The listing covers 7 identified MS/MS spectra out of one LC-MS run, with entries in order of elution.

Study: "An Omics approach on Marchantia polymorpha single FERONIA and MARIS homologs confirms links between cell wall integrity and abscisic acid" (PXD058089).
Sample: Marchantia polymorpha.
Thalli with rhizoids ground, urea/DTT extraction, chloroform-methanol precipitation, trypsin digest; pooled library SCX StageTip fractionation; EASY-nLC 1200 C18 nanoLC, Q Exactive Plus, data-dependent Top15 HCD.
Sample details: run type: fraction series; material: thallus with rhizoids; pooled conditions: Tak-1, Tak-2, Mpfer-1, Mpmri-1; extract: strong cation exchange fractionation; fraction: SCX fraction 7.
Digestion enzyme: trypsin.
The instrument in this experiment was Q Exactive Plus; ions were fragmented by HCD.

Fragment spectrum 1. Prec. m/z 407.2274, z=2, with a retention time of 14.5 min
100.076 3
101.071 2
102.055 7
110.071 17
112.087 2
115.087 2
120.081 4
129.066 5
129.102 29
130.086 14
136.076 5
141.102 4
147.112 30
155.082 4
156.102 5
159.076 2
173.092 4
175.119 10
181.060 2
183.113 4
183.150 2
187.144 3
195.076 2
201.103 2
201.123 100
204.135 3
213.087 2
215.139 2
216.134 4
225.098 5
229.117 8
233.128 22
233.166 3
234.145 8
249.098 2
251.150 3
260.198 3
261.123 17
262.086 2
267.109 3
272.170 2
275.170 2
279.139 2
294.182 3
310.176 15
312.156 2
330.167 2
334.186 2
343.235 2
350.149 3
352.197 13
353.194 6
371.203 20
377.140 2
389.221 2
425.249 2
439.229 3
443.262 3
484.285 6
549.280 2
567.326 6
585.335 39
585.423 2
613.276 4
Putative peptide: DITIHSK
Estimated confidence: almost certain, 98%
Other candidates: none found
Calculated mass: 812.4392 Da
Error: +1.3 ppm
Backbone bonds with an ion: 5 of 6
Annotation:
ion	m/z
imm(H)	110.071
y1-H2O	129.102
y1-NH3	130.086
y1	147.112
internal IT-CO	187.144
a2	201.123
internal IT	215.139
y2-H2O	216.134
internal HS	225.098
b2	229.117
y2	234.145
internal IH	251.150
b3-H2O	312.156
b3	330.167
internal TIH-H2O	334.186
internal TIH	352.197
y3-H2O	353.194
y3	371.203
internal TIHS	439.229
y4	484.285
y5-H2O	567.326
y5	585.335

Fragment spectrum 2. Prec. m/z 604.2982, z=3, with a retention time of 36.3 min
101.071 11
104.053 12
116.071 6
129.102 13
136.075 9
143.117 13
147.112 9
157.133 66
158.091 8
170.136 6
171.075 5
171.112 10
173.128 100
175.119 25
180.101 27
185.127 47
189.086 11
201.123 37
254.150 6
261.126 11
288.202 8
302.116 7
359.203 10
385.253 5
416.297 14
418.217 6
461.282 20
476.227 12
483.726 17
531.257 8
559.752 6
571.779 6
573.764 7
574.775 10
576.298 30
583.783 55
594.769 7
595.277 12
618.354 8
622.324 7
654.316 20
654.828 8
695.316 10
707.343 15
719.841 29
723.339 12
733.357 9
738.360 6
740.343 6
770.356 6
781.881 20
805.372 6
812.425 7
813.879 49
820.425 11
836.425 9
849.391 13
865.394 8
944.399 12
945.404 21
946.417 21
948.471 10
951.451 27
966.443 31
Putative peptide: LASTMTNQQLM[Oxidation]DTGRK
Estimated confidence: highly likely, 95%
Other candidates: none found
Calculated mass: 1809.8713 Da
Error: +0.8 ppm
Backbone bonds with an ion: 10 of 15
Annotation:
ion	m/z
imm(Q)	101.071
imm(M)	104.053
y1-H2O	129.102
y1	147.112
a2	157.133
b2	185.127
b3-H2O	254.150
y4	461.282
y5	576.298
y10-NH3²⁺	595.277
y11-CH4SO²⁺	622.324
y11²⁺	654.316
y12²⁺	719.841
y6	723.339
y13-CH4SO²⁺	738.360
y13²⁺	770.356
y14-CH4SO²⁺	781.881
y14-NH3²⁺	805.372
y14²⁺	813.879
y7	836.425
y15²⁺	849.391

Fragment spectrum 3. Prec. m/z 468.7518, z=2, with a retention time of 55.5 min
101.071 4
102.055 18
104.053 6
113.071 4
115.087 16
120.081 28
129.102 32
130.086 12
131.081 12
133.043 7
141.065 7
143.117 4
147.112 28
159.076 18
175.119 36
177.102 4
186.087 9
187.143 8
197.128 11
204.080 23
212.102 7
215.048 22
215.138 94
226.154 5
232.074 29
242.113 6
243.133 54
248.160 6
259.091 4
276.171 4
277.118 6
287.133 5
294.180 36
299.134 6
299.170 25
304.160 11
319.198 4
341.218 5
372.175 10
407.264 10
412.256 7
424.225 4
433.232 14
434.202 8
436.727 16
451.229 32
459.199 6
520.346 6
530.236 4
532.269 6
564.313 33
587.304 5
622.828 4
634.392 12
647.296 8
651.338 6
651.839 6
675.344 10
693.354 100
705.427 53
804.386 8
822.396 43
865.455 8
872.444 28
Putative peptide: AC[Carbamidomethyl]ANLIFK
Estimated confidence: almost certain, 99%
Other candidates: none found
Calculated mass: 935.4899 Da
Error: -0.9 ppm
Backbone bonds with an ion: 7 of 7
Annotation:
ion	m/z
imm(F)	120.081
y1-H2O	129.102
y1-NH3	130.086
imm(C(cam))	133.043
y1	147.112
a2	204.080
b2	232.074
y2-H2O	276.171
y2	294.180
internal ANL	299.170
internal NLI	341.218
y3	407.264
internal ANLI	412.256
y7²⁺	433.232
internal C[Carbamidomethyl]ANL	459.199
y4	520.346
b5	530.236
y5	634.392
y6	705.427
y7	865.455

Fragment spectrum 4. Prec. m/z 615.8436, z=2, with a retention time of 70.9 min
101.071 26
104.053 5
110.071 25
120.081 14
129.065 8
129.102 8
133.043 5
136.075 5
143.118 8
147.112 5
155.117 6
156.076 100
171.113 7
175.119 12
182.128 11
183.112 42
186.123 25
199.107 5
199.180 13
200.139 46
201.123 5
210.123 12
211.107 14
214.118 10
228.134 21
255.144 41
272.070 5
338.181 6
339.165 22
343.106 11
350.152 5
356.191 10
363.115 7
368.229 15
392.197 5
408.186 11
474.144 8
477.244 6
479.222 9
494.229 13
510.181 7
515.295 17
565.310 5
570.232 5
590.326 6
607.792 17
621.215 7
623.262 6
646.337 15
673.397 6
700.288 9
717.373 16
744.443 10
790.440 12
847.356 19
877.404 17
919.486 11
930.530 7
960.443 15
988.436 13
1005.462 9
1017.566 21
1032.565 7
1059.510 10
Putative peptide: NVSSVATGILGGR
Estimated confidence: highly likely, 90%
Other candidates: none found
Calculated mass: 1229.6728 Da
Error: -0.1 ppm
Backbone bonds with an ion: 4 of 12
Annotation:
ion	m/z
y1	175.119
a2	186.123
b2	214.118
y7	673.397
y10	930.530
y11	1017.566

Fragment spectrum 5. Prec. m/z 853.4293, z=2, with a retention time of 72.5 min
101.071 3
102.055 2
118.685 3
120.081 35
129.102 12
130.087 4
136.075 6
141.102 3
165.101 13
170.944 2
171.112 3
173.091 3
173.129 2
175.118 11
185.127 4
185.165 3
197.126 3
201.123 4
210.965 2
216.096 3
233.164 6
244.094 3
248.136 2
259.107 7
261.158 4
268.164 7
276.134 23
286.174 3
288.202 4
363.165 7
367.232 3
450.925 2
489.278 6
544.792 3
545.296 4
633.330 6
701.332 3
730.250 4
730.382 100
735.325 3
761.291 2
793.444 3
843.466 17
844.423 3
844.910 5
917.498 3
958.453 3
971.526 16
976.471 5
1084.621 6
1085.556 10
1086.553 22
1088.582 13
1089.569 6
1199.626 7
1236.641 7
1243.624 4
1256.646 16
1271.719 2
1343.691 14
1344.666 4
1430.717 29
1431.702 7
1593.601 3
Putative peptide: FQSSGLDQLPGSSNLR
Estimated confidence: almost certain, 99%
Other candidates: none found
Calculated mass: 1704.8431 Da
Error: +0.5 ppm
Backbone bonds with an ion: 12 of 15
Annotation:
ion	m/z
imm(Q)	101.071
imm(F)	120.081
internal GL	171.112
y1	175.118
internal QS	216.096
internal DQ	244.094
a2	248.136
b2-NH3	259.107
internal LPG	268.164
b2	276.134
y2	288.202
b3	363.165
y4	489.278
y6	633.330
y7	730.382
b7	735.325
y8	843.466
precursor-H2O²⁺	844.423
precursor-NH3²⁺	844.910
b9-H2O	958.453
y9	971.526
b9	976.471
y10	1086.553
y11	1199.626
y12	1256.646
y13	1343.691
y14	1430.717

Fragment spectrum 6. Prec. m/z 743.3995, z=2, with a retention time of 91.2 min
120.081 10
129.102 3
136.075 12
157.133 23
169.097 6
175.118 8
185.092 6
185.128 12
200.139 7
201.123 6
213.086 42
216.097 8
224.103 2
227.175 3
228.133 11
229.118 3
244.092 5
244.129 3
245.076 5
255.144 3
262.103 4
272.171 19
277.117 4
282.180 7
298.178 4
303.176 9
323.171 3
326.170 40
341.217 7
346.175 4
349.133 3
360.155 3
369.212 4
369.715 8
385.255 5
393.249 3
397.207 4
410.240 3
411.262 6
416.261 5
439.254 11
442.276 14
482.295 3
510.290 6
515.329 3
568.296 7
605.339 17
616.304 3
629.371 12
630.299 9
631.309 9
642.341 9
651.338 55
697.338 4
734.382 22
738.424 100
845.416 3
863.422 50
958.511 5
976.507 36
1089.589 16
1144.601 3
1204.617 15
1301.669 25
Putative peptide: ALPDLLEEYGLPR
Estimated confidence: almost certain, 99%
Other candidates: none found
Calculated mass: 1484.7875 Da
Error: -2.0 ppm
Backbone bonds with an ion: 11 of 12
Annotation:
ion	m/z
imm(Y)	136.075
a2	157.133
y1	175.118
internal PD-CO	185.092
b2	185.128
internal DL-CO	201.123
internal PD	213.086
internal LL	227.175
internal DL	229.118
y2-NH3	255.144
y2	272.171
b3	282.180
internal LPD	326.170
a4	369.212
y3	385.255
b4	397.207
internal LPDL	439.254
y4	442.276
a5	482.295
b5	510.290
internal PDLLE	568.296
y5	605.339
y11²⁺	651.338
internal PDLLEE	697.338
y6	734.382
y7-H2O	845.416
y7	863.422
y8	976.507
y9	1089.589
y10	1204.617
y11	1301.669

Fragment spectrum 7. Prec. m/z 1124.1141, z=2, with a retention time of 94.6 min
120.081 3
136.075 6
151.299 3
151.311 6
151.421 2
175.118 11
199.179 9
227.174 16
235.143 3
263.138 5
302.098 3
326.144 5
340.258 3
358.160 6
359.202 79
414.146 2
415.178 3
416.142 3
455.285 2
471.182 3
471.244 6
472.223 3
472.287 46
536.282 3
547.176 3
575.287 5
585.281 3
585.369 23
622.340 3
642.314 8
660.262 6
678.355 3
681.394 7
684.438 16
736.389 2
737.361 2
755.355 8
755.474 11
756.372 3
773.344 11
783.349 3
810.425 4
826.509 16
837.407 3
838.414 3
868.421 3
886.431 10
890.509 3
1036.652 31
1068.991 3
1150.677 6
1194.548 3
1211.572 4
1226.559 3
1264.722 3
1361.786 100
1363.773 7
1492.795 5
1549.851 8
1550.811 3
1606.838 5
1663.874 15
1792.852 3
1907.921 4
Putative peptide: LIIDEGGGMPNNPIAAVILPSR
Estimated confidence: almost certain, 99%
Other candidates: none found
Calculated mass: 2246.2093 Da
Error: +1.9 ppm
Backbone bonds with an ion: 15 of 21
Annotation:
ion	m/z
y1	175.118
a2	199.179
b2	227.174
internal DEG	302.098
internal PNN	326.144
b3	340.258
internal IDE	358.160
y3	359.202
internal IDEG	415.178
b4	455.285
internal IIDE	471.244
y4	472.287
internal PNNPI	536.282
y5	585.369
y13²⁺	681.394
y6	684.438
y7	755.474
y8	826.509
b9-H2O	868.421
b9	886.431
y10	1036.652
b12-NH3	1194.548
b12	1211.572
y12	1264.722
y13	1361.786
y15	1549.851
y17	1663.874